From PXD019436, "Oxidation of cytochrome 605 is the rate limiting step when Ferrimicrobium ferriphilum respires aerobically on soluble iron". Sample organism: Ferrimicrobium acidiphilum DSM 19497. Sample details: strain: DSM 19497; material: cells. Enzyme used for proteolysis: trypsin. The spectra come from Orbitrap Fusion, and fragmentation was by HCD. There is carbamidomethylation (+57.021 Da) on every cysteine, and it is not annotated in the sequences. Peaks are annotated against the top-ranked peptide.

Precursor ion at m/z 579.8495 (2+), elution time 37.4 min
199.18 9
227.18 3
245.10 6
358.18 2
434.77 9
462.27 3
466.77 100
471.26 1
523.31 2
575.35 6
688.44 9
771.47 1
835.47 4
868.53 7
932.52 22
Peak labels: 466.77 -> y_8 2+, 932.52 -> y_8, 688.44 -> y_6, 434.77 -> y_8-CH4SO 2+, 199.18 -> a_2, 868.53 -> y_8-CH4SO, 575.35 -> y_5, 245.10 -> int(PM[Oxidation]), 835.47 -> y_7, 227.18 -> b_2, 462.27 -> y_4, 523.31 -> y_9 2+, 358.18 -> int(LPM[Oxidation]), 771.47 -> y_7-CH4SO, 471.26 -> b_4
Likeliest peptide: LLPM[Oxidation]ILSSIR [confident, 99%]
Modifications: oxidation on M4
Molecular formula: C52H95N13O14S
Theoretical neutral mass: 1157.6842 Da
Error: +0.2 ppm
Intensity explained: 100%
Bonds covered: 6 of 9
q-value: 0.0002
From protein: Aminopeptidase (pepN, A0A0D8FXE1)
Protein's organism: Ferrimicrobium acidiphilum